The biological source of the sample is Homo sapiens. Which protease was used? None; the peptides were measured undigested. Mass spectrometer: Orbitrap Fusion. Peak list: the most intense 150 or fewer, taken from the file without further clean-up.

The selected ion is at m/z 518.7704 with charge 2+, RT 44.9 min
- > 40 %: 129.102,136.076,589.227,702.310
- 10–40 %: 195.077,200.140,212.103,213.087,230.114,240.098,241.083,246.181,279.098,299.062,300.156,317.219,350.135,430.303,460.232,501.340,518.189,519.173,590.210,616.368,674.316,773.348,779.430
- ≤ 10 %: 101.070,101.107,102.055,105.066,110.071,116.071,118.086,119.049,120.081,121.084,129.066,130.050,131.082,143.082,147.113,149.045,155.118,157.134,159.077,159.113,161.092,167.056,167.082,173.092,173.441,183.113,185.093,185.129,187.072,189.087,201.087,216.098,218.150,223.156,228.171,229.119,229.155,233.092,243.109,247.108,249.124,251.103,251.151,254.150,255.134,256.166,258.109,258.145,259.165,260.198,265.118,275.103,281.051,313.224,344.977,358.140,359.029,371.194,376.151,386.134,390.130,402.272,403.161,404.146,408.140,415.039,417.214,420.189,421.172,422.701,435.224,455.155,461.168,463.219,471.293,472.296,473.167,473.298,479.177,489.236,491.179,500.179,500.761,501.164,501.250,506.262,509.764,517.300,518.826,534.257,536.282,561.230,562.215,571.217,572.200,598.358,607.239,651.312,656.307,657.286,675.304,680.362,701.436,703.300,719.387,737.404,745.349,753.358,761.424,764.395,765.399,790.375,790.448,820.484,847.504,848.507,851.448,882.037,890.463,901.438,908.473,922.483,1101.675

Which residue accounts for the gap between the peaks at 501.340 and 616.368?
Observed difference: 115.028. Matching residue: aspartate (D). Residue mass: 115.027.

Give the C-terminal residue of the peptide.
The residue is valine (V).

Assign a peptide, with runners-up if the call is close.
QEYDALAKV
ID confidence: 99%
Could also be: none

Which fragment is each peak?
immonium Y: 136.076
b5-H2O: 589.227
b6-H2O: 702.310
y2: 246.181
internal AK: 200.140
internal YD: 279.098
y6: 616.368
internal YDA: 350.135
y3: 317.219
b7-H2O: 773.348
y5: 501.340
internal DAL: 300.156
y7: 779.430
b2-H2O: 240.098
b5-NH3: 590.210
y4: 430.303
b2-NH3: 241.083
a2: 230.114
b8 2+: 460.232
internal DALA: 371.194
y2-NH3: 229.155
precursor-H2O 2+: 509.764
b3-NH3: 404.146
b2: 258.109
a1: 101.070
b3-H2O: 403.161
internal AL: 185.129
internal YD-CO: 251.103
b3: 421.172
internal YDAL: 463.219
y1: 118.086
internal EYD-H2O: 390.130
internal AL-CO: 157.134
immonium E: 102.055
internal ALA: 256.166
internal DA: 187.072
y8: 908.473
y6-H2O: 598.358
y7-H2O: 761.424
b6-NH3: 703.300
internal LAK: 313.224
internal EYDA: 479.177
b5: 607.239
internal DA-CO: 159.077
b8-H2O: 901.438
internal EYD: 408.140
y2-H2O: 228.171
y8-H2O: 890.463
immonium K: 101.107

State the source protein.
THO complex subunit 7 (THOC7, Q6I9Y2), residues 117 to 125.

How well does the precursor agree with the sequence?
The expected m/z is 518.7691, making the error +2.5 ppm.

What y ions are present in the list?
y1, y2, y3, y4, y5, y6, y7 and y8.